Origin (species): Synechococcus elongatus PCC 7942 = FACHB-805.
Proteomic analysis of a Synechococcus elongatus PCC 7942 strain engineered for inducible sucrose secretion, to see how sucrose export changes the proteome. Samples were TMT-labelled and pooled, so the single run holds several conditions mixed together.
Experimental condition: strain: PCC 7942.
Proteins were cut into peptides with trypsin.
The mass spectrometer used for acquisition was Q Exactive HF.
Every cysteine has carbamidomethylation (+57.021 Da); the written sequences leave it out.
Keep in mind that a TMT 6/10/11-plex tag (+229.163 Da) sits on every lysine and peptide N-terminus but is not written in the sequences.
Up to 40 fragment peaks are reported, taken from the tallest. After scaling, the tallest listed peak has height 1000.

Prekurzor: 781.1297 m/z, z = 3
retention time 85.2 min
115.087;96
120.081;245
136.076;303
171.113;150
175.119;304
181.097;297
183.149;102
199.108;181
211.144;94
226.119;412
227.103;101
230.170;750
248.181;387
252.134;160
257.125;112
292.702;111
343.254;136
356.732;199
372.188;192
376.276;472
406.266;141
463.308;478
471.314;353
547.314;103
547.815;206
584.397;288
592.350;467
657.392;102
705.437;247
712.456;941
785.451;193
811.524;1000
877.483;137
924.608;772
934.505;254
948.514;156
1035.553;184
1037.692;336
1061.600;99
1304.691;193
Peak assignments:
376.276  y1 +K
463.308  y2 +S
592.350  y3 +E
705.437  y4 +I
877.483  y6 +GD
934.505  y7 +G
1035.553  y8 +T
1304.691  y11 +PTA
343.254  b1 +L
471.314  b2 +Q
584.397  b3 +L
712.456  b4 +Q
811.524  b5 +V
924.608  b6 +L
1037.692  b7 +L
171.113  internal PT-CO
181.097  internal PT-H2O
183.149  internal LP-CO
199.108  internal PT
211.144  internal LP
230.170  tag ion
ID: LQLQVLLPTATGGDIESK - very high, 99%
PTMs: only the fixed ones; Mass error: +0.1 ppm; Matched intensity: 68%; Protein match: Metallo-beta-lactamase domain-containing protein (Synpcc7942_0805, Q31Q32); Protein positions: 188-205; Taxon: Synechococcus elongatus; Observed mass: 2340.367 Da; Order taken from the database: P8-A10, G13-D14